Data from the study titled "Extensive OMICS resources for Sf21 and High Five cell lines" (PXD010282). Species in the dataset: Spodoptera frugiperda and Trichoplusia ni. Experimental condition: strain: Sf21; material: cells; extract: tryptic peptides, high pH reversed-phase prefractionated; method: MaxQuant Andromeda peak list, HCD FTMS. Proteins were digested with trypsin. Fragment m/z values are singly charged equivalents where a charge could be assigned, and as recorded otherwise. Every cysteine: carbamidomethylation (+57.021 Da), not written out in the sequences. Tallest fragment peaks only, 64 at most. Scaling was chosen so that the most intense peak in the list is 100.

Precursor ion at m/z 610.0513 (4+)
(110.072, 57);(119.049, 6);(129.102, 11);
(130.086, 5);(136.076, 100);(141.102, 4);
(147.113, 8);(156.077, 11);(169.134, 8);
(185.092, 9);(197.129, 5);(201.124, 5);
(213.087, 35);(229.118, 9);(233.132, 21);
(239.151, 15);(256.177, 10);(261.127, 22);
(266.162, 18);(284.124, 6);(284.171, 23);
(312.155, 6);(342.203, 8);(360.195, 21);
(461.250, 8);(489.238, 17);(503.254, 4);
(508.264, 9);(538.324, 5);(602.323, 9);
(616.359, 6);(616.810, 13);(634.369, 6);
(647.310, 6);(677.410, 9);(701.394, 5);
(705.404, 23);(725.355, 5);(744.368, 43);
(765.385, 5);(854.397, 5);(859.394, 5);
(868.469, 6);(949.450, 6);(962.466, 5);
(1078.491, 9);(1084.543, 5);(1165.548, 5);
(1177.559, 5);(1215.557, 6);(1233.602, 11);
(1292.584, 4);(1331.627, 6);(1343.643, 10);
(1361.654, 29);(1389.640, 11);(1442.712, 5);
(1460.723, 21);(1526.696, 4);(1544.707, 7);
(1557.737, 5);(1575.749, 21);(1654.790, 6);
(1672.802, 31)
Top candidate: M[+15.9949]LVELYPDVEGGRPIEDSHHK
Match confidence: 0.99
Theoretical neutral mass: 2436.1744 Da; Precursor error: +0.7 ppm; Explained intensity: 68%; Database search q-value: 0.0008; Protein: Geranylgeranyl transferase type-2 subunit alpha (LOC118273136, A0A9R0DA23); Protein positions: 188-208; Organism: Spodoptera frugiperda; Precursor neutral mass: 2436.176 Da
Marked peaks:
(110.072, 57) imm. H;(119.049, 6) none;(129.102, 11) y1-H2O;
(130.086, 5) y1-NH3;(136.076, 100) imm. Y;(141.102, 4) none;
(147.113, 8) y1;(156.077, 11) none;(169.134, 8) none;
(185.092, 9) PD-CO internal;(197.129, 5) b2-CH4SO;(201.124, 5) VE-CO internal;
(213.087, 35) PD internal;(229.118, 9) VE internal;(233.132, 21) a2;
(239.151, 15) none;(256.177, 10) none;(261.127, 22) b2;
(266.162, 18) y2-H2O;(284.124, 6) none;(284.171, 23) y2;
(312.155, 6) PDV internal;(342.203, 8) LVE internal;(360.195, 21) b3;
(461.250, 8) none;(489.238, 17) b4;(503.254, 4) ELYP internal;
(508.264, 9) y4;(538.324, 5) b5-CH4SO;(602.323, 9) b5;
(616.359, 6) none;(616.810, 13) y11++;(634.369, 6) none;
(647.310, 6) none;(677.410, 9) none;(701.394, 5) none;
(705.404, 23) none;(725.355, 5) none;(744.368, 43) none;
(765.385, 5) b6;(854.397, 5) none;(859.394, 5) none;
(868.469, 6) none;(949.450, 6) none;(962.466, 5) y8;
(1078.491, 9) none;(1084.543, 5) none;(1165.548, 5) none;
(1177.559, 5) none;(1215.557, 6) none;(1233.602, 11) none;
(1292.584, 4) none;(1331.627, 6) none;(1343.643, 10) y12-H2O;
(1361.654, 29) y12;(1389.640, 11) none;(1442.712, 5) y13-H2O;
(1460.723, 21) y13;(1526.696, 4) none;(1544.707, 7) none;
(1557.737, 5) y14-H2O;(1575.749, 21) y14;(1654.790, 6) y15-H2O;
(1672.802, 31) y15